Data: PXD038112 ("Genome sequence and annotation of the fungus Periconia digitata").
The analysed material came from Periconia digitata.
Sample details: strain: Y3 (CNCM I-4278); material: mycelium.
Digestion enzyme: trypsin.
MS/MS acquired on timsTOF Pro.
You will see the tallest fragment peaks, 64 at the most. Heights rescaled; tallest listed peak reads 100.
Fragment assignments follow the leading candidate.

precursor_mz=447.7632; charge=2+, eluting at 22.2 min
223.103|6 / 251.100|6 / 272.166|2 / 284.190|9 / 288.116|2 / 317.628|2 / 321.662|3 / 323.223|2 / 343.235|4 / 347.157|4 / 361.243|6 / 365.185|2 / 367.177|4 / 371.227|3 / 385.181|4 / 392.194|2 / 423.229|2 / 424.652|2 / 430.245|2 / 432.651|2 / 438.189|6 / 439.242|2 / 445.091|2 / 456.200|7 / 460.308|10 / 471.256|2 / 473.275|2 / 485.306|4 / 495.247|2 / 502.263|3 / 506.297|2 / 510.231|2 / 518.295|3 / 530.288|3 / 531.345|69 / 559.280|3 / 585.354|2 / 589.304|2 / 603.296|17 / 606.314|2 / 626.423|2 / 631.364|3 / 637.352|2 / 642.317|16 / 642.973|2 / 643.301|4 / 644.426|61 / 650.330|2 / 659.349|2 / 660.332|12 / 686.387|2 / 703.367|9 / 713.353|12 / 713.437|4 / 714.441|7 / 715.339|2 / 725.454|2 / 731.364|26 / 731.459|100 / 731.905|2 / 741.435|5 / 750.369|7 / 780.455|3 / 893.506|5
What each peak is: 731.46 = y7, 531.35 = y5, 644.43 = y6, 460.31 = y4, 361.24 = y3, 223.10 = a2, 251.10 = b2, 371.23 = int SIAV, 626.42 = y6-H2O
Matches:
1. YSIAVITK (confidence 99%)
Elemental formula: C42H71N9O12; Calculated mass: 893.5222 Da; Precursor mass error: -11.6 ppm; Backbone bonds with an ion: 5 of 7; Taxon: Periconia digitata